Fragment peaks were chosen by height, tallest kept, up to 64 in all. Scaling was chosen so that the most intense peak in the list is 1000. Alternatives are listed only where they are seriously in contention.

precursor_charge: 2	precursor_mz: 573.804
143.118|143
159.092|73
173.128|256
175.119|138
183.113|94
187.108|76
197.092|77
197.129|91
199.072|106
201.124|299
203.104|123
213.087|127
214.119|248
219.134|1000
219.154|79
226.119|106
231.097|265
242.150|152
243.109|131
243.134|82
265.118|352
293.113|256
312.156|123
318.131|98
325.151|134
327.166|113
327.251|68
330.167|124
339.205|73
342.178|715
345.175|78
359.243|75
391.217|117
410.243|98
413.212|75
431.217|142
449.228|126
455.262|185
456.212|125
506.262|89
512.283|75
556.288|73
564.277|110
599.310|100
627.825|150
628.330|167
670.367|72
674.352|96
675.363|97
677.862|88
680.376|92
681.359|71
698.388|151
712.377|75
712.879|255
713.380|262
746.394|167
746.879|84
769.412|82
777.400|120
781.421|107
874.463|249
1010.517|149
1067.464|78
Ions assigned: y2 219.134 | b3 342.178 | y2-H2O 201.124 | b2 214.119 | b4 455.262 | b7 698.388 | y4-H2O 431.217 | b3-NH3 325.151 | y4 449.228 | y3-H2O 330.167 | b8-H2O 781.421 | b6 599.310 | internal-TES 318.131 | b7-H2O 680.376 | internal-GSVT 345.175 | b2-NH3 197.092 | b5 512.283 | internal-NQIG 413.212 | b7-NH3 681.359
Candidates, best first:
  VNQIGSVTESL: 85%
  VNQIGSVTESI: 15%
These differ only by I and L, which have the same mass.
Modified residues: none
Elemental formula: C48H83N13O19
Explained intensity: 40%
Cleavages seen: 7 of 10
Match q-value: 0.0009
Neutral mass: 1145.593 Da
Peptide ends: one end was not made by the enzyme

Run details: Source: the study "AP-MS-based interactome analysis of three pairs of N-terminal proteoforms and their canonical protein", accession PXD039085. Species of origin: Homo sapiens. Conditions of this sample: strain: HEK293T; material: cells (anti-FLAG pull-down from lysate); treatment: bait PAIP1-FLAG canonical (full-length). The protease used was trypsin. Acquisition details: instrument Q Exactive HF, fragmentation HCD.